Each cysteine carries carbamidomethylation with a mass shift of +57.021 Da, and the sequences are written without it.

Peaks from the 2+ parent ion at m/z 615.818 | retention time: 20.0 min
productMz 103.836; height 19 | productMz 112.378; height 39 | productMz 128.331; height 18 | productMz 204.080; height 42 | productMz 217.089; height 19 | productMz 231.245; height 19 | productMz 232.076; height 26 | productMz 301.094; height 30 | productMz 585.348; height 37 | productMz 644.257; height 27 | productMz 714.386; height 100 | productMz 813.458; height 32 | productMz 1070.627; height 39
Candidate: CASVVENKPAR (90%)
Modifications: only the fixed ones
Calculated monoisotopic mass: 1229.6187 Da
Share of listed intensity explained: 60%
Bonds covered: 4 of 10
Source protein: DUF4469 domain-containing protein (TPE_1290, S5ZUB4)
Residues: 79-89
Precursor neutral mass: 1229.621 Da
Peak assignments: 204.080 [a2] | 232.076 [b2] | 301.094 [b3-H2O] | 585.348 [y5] | 714.386 [y6] | 813.458 [y7]

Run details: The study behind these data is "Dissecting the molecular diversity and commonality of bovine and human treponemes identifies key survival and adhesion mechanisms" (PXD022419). Experimental condition: organism: Treponema pedis; material: cell pellet. Protease used: trypsin. Spectra were acquired on Q Exactive.